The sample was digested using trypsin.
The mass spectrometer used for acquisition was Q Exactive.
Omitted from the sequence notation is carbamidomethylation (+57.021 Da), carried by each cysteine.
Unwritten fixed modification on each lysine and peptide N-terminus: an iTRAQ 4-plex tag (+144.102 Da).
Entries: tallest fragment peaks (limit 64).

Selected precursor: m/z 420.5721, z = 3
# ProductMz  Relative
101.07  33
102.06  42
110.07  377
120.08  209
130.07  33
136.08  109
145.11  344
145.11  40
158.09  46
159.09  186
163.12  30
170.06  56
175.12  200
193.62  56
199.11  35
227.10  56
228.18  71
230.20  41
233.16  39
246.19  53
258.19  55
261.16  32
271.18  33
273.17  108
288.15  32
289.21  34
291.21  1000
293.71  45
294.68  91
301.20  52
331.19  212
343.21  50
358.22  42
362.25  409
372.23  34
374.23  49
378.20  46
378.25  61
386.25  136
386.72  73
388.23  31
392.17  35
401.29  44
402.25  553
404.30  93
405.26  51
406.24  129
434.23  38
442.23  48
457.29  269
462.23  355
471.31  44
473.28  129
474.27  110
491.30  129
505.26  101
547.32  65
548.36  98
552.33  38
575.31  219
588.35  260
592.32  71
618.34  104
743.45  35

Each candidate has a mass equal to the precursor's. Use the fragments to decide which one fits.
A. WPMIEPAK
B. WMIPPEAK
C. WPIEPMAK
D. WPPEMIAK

The peptide is WMIPPEAK (B). Count the b and y ions that match: 5 for A, 9 for B, 3 for C and 3 for D.

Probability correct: 0.99
Labelled peaks:
- imm(E), 102.06
- whole tag, 145.11
- imm(W), 159.09
- internal-PE-CO, 199.11
- internal-PE, 227.10
- y1, 291.21
- y4^2, 294.68
- b1, 331.19
- y5^2, 343.21
- y2, 362.25
- a2, 434.23
- b2, 462.23
- y3-H2O, 473.28
- y3-NH3, 474.27
- y3, 491.30
- a3, 547.32
- b3, 575.31
- y4, 588.35